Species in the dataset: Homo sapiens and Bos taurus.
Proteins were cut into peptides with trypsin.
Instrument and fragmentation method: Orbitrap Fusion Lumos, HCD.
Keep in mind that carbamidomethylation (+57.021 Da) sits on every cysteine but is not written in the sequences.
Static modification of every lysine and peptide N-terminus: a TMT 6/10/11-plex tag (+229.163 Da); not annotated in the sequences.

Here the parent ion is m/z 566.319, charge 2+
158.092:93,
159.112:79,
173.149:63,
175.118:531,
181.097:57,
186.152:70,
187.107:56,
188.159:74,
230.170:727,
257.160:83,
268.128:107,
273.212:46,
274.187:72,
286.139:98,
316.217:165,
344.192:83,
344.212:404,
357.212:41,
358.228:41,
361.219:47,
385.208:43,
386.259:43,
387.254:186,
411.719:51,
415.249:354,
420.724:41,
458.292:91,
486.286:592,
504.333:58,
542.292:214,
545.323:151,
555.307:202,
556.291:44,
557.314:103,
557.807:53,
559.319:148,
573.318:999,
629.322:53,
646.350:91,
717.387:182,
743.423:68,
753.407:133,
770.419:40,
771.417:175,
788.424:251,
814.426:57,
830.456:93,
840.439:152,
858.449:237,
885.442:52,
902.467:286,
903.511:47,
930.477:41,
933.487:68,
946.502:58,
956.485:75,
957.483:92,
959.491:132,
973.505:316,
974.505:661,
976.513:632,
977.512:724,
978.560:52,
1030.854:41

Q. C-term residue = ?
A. That is arginine (R).

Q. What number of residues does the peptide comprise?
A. Residues: 9.

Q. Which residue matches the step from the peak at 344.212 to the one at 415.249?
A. The separation is 71.037, consistent with alanine (A) at residue mass 71.037.

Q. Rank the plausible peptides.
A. NAASPTSVR
Est. probability: 0.99

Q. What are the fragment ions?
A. y1 at 175.12 | y2 at 274.19 | y3 at 361.22 | y5 at 559.32 | y6 at 646.35 | y7 at 717.39 | y8 at 788.42 | b1 at 344.21 | b2 at 415.25 | b3 at 486.29 | b4 at 573.32 | b6 at 771.42 | b7 at 858.45 | y1-NH3 at 158.09 | y2-NH3 at 257.16 | y3-NH3 at 344.19 | y5-NH3 at 542.29 | y6-NH3 at 629.32 | y8-H2O at 770.42 | b4-H2O at 555.31 | b4-NH3 at 556.29 | b6-H2O at 753.41 | b7-H2O at 840.44 | a1 at 316.22 | a2 at 387.25 | a3 at 458.29 | a4 at 545.32 | a6 at 743.42 | a7 at 830.46 | prec-H2O 2+ at 557.31 | prec-NH3 2+ at 557.81 | int. SV-CO at 159.11 | int. SV at 187.11 | int. SPT-H2O at 268.13 | int. SPT at 286.14 | int. PTSV at 385.21 | cleaved tag at 230.17